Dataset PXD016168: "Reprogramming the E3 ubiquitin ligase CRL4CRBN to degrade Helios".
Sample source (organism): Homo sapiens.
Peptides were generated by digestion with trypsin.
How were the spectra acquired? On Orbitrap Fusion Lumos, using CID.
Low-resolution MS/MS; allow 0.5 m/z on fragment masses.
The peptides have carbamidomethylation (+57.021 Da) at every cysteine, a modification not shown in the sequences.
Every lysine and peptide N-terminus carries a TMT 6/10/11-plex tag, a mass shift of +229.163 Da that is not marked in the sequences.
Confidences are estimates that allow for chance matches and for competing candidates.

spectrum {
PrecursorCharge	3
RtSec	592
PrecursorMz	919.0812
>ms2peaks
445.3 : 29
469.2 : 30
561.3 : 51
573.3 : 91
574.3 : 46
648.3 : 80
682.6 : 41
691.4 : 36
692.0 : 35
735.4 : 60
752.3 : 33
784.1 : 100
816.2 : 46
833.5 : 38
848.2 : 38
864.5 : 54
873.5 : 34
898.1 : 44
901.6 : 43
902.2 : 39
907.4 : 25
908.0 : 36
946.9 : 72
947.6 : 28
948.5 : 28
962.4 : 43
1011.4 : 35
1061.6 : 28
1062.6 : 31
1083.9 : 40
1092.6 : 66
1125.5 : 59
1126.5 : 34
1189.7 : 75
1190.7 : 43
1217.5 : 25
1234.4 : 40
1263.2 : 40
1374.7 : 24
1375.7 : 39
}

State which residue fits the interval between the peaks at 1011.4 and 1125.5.
They sit 114.1 apart, and that matches asparagine (N) (residue mass 114.0).

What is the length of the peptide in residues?
23 residues long.

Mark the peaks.
784.1	y(15)++
573.3	b(3)
648.3	y(7)
1189.7	b(8)
946.9	b(14)++
735.4	y(8)
1125.5	y(11)
864.5	y(9)
561.3	y(6)
816.2	b(12)++
574.3	b(3) M+1
1190.7	b(8) M+1
962.4	y(18)++
1234.4	b(20)++
848.2	y(16)++
833.5	b(5)
691.4	y(13)++
1011.4	y(10)
752.3	b(11)++
445.3	b(2)
947.6	b(6)
1061.6	b(7)
1374.7	b(10)

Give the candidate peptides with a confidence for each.
SQQPYNNQGQQQNM[+15.9949]ESSGSQGGR [99%]

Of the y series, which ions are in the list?
y6, y7, y8, y9, y10, y11, y13, y15, y16 and y18.

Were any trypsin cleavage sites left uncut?
Missed cleavages: none.

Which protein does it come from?
TATA-binding protein-associated factor 2N (TAF15, Q92804), residues 79 to 101.